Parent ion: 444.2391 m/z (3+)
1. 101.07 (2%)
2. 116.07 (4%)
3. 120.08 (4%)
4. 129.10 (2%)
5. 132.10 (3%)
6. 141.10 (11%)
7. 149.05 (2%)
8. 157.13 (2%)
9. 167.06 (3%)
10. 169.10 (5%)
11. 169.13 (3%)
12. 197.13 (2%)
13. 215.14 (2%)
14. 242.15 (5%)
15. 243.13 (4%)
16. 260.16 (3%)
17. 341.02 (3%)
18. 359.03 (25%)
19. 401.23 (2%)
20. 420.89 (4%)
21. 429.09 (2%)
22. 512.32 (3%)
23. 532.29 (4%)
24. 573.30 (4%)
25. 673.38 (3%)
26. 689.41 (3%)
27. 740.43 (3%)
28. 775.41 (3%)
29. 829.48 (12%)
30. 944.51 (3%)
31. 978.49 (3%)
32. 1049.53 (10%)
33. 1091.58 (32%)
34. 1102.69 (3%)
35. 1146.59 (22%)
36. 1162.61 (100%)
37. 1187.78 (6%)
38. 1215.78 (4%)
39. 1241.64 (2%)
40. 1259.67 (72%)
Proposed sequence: APAFDRHFRTL
Match confidence: 0.99
Modifications: none
Formula: C61H91N19O15
Calculated mass: 1329.6942 Da
Cleavages seen: 7 of 10
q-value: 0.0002
Taxon: Homo sapiens
Observed mass: 1329.695 Da
Order taken from the database: H7-T10
Ion assignments:
Imm-F	120.08
y1	132.10
a2	141.10
b2	169.10
y2-18	215.14
y9-17^2+	573.30
y5	673.38
y6	829.48
y7	944.51
y8	1091.58
y9	1162.61
y10	1259.67

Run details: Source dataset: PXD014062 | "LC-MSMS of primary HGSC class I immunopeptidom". The biological material was derived from Homo sapiens. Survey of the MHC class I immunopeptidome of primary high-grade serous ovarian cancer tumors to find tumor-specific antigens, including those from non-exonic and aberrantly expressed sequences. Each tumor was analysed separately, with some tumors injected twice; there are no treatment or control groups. Sample conditions: material: ovarian tumor tissue; clinical group: high-grade serous ovarian carcinoma; extract: MHC class I immunoprecipitated peptides (W6/32). No protease digestion was performed before the peptides were measured. The instrument in this experiment was Q Exactive HF.